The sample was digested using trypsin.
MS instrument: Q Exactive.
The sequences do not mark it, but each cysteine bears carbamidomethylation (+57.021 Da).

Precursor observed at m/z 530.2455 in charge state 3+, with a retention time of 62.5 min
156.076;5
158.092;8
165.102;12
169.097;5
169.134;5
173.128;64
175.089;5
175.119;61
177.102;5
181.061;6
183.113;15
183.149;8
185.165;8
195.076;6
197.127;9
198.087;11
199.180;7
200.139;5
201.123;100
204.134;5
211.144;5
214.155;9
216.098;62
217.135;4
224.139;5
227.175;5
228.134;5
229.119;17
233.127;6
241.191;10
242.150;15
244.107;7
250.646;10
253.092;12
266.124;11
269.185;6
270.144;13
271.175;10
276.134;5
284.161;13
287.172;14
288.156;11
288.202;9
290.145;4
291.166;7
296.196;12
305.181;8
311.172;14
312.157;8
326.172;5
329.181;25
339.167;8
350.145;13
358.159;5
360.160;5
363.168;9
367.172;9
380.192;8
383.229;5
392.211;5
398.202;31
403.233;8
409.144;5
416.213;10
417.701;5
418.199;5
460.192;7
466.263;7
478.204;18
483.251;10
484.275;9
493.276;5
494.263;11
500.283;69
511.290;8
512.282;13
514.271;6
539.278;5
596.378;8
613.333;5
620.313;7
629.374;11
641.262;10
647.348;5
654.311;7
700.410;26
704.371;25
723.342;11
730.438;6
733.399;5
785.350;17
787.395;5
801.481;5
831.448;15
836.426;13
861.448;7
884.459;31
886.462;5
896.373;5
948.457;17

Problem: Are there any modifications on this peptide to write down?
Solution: Yes, the peptide is modified: oxidation on M7.

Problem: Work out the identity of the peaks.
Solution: 158.09 (y1-NH3); 175.12 (y1); 233.13 (a2); 250.65 (y4²⁺); 290.15 (y2); 403.23 (y3); 483.25 (y4-NH3); 500.28 (y4); 641.26 (b5); 647.35 (y5); 704.37 (y6); 884.46 (y8-CH4SO); 948.46 (y8)

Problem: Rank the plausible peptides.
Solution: YPDHQPM(+15.99)GFPLDR
Estimated confidence: 98%

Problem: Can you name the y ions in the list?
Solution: y1, y2, y3, y4, y5, y6 and y8.

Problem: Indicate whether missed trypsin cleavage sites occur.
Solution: Count: 0.

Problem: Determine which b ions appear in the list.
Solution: b5.

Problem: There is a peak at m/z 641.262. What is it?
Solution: That peak, m/z 641.262, is b5: the first 5 residues (YPDHQ), charge 1+.